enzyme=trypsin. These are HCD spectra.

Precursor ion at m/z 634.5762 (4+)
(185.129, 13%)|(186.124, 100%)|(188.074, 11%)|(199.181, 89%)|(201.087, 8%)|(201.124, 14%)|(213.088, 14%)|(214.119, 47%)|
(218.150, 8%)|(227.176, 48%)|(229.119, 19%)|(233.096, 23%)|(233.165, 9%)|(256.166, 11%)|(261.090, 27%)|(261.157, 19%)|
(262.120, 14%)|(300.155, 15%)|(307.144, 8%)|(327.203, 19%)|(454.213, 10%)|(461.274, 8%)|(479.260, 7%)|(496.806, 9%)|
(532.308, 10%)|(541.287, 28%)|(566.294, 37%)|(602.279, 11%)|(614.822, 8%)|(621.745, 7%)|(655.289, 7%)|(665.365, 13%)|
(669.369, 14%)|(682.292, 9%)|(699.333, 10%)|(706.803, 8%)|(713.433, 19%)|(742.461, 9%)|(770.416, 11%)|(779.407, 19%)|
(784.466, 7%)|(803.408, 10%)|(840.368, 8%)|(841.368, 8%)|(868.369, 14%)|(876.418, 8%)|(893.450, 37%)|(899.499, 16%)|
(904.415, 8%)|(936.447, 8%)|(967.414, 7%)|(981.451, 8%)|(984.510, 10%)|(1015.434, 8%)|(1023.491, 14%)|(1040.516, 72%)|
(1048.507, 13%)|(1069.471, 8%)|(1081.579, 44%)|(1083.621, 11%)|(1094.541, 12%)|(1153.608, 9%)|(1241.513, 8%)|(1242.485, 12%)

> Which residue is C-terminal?
Residue: lysine (K).

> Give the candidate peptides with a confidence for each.
NVIIWGNHSGTQFPDVTHATVNK, secure, 99%

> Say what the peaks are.
186.124 a(2), 214.119 b(2), 261.157 y(2), 327.203 b(3), 461.274 y(4), 532.308 y(5), 541.287 y(10) 2+, 614.822 y(11) 2+, 669.369 y(6), 699.333 y(19) 3+, 770.416 y(7), 984.510 y(9), 1048.507 y(19) 2+, 1081.579 y(10)

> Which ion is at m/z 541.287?
The peak at m/z 541.287 is assigned to y(10) 2+, which represents the last 10 residues (PDVTHATVNK), charge 2+.

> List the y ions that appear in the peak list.
y2, y4, y5, y6, y7, y9, y10, y11 and y19.

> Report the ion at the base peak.
m/z 186.124: a(2), the first 2 residues (NV), charge 1+, minus CO.

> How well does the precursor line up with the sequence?
The expected m/z is 634.5739, making the error +3.6 ppm.